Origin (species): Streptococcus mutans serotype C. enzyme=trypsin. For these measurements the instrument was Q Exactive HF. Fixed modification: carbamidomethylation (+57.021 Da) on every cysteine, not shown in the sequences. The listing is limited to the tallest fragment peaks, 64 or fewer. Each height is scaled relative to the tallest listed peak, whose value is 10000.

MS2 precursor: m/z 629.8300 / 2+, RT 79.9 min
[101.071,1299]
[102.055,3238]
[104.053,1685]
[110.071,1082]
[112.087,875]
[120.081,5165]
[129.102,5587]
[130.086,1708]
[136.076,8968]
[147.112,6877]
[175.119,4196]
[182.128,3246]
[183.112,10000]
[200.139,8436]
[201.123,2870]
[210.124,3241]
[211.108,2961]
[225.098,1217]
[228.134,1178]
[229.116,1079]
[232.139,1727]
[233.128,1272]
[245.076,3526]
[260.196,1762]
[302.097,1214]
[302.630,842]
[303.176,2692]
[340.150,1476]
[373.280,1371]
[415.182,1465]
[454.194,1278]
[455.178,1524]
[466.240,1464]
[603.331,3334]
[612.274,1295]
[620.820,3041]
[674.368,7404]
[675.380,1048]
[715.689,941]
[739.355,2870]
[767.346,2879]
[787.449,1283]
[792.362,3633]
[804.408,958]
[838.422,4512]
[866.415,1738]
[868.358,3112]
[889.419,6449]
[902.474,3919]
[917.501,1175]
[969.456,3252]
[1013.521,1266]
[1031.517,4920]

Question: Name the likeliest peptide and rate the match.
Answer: QVEDIADDLLK, high, 99%

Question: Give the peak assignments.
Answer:
101.071: a1
102.055: immonium E
129.102: y1-H2O
130.086: y1-NH3
147.112: y1
200.139: a2
210.124: b2-H2O
211.108: b2-NH3
228.134: b2
260.196: y2
302.097: int(ADD)
340.150: b3-NH3
373.280: y3
415.182: int(DIAD)
454.194: b4-H2O
455.178: b4-NH3
603.331: y5
620.820: precursor-H2O(2+)
674.368: y6
787.449: y7
868.358: b8-H2O
902.474: y8
1013.521: y9-H2O
1031.517: y9

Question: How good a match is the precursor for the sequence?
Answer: m/z (calc) = 629.8299; error = +0.2 ppm.